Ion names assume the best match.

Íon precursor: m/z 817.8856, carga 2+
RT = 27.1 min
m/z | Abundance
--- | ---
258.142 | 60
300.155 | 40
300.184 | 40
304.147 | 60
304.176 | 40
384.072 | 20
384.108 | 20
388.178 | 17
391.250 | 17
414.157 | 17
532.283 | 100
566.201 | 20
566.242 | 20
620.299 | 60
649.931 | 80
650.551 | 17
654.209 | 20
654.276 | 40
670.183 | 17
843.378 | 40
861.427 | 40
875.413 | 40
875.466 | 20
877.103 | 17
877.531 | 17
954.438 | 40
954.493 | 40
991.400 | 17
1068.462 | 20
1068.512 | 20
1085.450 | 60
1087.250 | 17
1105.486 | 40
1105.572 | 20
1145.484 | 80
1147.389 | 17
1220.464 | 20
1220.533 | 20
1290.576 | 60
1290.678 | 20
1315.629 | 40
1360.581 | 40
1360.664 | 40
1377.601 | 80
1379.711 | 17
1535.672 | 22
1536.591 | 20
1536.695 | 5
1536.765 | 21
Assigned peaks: 258.142 (b3) | 861.427 (y7) | 1085.450 (b11-H2O) | 1290.576 (y11) | 1360.581 (y12-NH3) | 1377.601 (y12) | 1535.672 (y14) | 1536.695 (y14 isotope)
Best candidate: VSASADNEELSVEER 90%
Elemental formula: C65H107N19O30
Monoisotopic mass: 1633.7431 Da
Error: +8.3 ppm
Backbone bonds with an ion: 4 of 14
Protein's organism: Corchorus olitorius
Measured neutral mass: 1633.757 Da
Order taken from the database: S2-A3, A5-E8, E9-R15

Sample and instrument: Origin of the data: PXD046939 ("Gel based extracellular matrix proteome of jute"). Sample species: Corchorus olitorius. Proteolysis: trypsin. Instrument used: TripleTOF 6600.